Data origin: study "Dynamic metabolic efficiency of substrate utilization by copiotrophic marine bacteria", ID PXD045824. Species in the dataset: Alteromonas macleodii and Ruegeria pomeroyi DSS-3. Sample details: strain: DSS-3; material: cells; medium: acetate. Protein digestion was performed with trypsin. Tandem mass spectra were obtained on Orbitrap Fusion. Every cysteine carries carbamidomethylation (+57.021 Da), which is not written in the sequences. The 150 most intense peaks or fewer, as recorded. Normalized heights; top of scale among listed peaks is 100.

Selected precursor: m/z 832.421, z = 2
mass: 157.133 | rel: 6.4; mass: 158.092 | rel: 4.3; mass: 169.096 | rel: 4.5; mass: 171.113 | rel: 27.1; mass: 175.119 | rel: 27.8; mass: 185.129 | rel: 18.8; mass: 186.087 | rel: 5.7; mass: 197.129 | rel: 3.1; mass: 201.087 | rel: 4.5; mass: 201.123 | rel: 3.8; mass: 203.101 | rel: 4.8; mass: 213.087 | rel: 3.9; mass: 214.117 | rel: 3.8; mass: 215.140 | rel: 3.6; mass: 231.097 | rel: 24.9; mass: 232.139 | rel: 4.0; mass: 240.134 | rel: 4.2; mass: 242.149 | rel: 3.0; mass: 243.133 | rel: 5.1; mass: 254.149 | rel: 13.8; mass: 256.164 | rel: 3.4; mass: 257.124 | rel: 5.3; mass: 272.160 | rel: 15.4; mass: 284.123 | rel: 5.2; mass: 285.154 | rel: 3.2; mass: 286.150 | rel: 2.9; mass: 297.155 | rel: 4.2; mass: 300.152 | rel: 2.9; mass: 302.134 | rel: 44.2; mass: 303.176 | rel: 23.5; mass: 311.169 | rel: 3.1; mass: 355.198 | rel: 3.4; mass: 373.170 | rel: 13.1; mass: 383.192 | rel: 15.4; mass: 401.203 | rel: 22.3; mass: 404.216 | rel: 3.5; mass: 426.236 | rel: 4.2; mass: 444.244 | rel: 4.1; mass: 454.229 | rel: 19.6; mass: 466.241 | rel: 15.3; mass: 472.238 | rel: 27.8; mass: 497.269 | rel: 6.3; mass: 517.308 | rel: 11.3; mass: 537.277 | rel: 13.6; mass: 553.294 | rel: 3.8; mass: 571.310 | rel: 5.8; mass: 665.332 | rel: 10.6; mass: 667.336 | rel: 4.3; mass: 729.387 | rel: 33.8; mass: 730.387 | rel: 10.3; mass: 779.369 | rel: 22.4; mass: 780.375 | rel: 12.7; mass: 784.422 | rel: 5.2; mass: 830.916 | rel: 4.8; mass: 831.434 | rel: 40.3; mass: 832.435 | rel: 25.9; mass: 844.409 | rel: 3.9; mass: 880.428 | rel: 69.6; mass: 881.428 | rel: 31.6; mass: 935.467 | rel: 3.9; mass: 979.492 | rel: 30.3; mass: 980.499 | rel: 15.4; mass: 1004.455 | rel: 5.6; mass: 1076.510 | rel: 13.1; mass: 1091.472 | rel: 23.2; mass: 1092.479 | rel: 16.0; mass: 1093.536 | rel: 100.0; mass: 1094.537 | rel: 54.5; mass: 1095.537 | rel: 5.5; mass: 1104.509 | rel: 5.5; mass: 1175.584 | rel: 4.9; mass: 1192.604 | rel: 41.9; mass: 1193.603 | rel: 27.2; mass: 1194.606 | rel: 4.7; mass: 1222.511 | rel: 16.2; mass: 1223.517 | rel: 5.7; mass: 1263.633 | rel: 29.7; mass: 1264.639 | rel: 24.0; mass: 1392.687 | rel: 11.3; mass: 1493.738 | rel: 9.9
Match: AVTEAVNVTNQAYQR [very strong]
Mods: none; Intensity explained: 74%; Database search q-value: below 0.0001; Protein match: Replicative DNA helicase (dnaB, Q5LQ41); Position in protein: 178-192; Organism: Ruegeria pomeroyi; Neutral mass: 1662.827 Da
Marked peaks: 175.119 [y(1)], 303.176 [y(2)], 466.241 [y(3)], 537.277 [y(4)], 665.332 [y(5)], 779.369 [y(6)], 880.428 [y(7)], 979.492 [y(8)], 1093.536 [y(9)], 1192.604 [y(10)], 1263.633 [y(11)], 1392.687 [y(12)], 1493.738 [y(13)], 171.113 [b(2)], 272.160 [b(3)], 401.203 [b(4)], 472.238 [b(5)], 571.310 [b(6)], 784.422 [b(8)], 158.092 [y(1)-NH3], 286.150 [y(2)-NH3], 1076.510 [y(9)-NH3], 1175.584 [y(10)-NH3], 254.149 [b(3)-H2O], 383.192 [b(4)-H2O], 454.229 [b(5)-H2O], 553.294 [b(6)-H2O], 667.336 [b(7)-H2O], 444.244 [a(5)], 201.087 [internal-EA], 201.123 [internal-VT], 203.101 [internal-TE-CO], 213.087 [internal-TE-H2O], 214.117 [internal-VN], 231.097 [internal-TE], 284.123 [internal-TEA-H2O], 285.154 [internal-AVN], 300.152 [internal-EAV], 302.134 [internal-TEA], 780.375 [y(6) iso1], 881.428 [y(7) iso1], 980.499 [y(8) iso1], 1094.537 [y(9) iso1], 1095.537 [y(9) iso2], 1193.603 [y(10) iso1], 1194.606 [y(10) iso2], 1264.639 [y(11) iso1]
Probably co-isolated: ALAGQMSCDPDTIQR (2+), giving 185.129 [b(2)], 256.164 [b(3)], 517.308 [y(4)], 729.387 [y(6)], 844.409 [y(7)], 1091.472 [y(9)], 1222.511 [y(10)]